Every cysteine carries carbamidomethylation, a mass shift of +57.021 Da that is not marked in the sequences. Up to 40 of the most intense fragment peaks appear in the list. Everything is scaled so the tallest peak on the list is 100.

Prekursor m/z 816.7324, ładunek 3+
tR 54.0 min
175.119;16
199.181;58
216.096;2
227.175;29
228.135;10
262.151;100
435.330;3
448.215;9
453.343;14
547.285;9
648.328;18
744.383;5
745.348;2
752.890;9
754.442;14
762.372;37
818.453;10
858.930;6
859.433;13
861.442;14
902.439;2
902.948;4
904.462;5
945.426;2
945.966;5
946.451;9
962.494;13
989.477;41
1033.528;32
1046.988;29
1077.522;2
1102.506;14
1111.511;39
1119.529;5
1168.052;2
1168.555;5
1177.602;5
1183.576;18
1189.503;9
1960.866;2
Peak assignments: 175.119 y1, 199.181 a2, 216.096 y4-17^2, 227.175 b2, 262.151 y2, 448.215 y4, 547.285 y5, 648.328 y6, 744.383 y14-17^2, 745.348 y7-17, 752.890 y14^2, 762.372 y7, 858.930 y16^2, 861.442 y8, 902.439 y17^2, 902.948 y17^2 13C, 945.966 y18^2, 962.494 y9, 989.477 y19^2, 1033.528 y10, 1046.988 y20^2, 1102.506 y21-18^2, 1111.511 y21^2, 1168.052 y22^2, 1168.555 y22^2 13C
Top candidate: LLEDSSSPDRLSDATVNTVADSR - near certain, 99%
Chemical formula: C99H166N30O42
Intensity explained: 80%
Bond coverage: 17 of 22

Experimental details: The sample is from Arabidopsis thaliana. Recorded for this sample: strain: Col-0; material: roots; treatment: naphthyl acetic acid; dose: 5 µM; time: 3 days after treatment (17 days growth); medium: 0.3x Murashige and Skoog, 1% sucrose, liquid; extract: anti-GFP co-immunoprecipitation of crosslinked microsomes. Cleaved with trypsin. Source instrument: Q Exactive.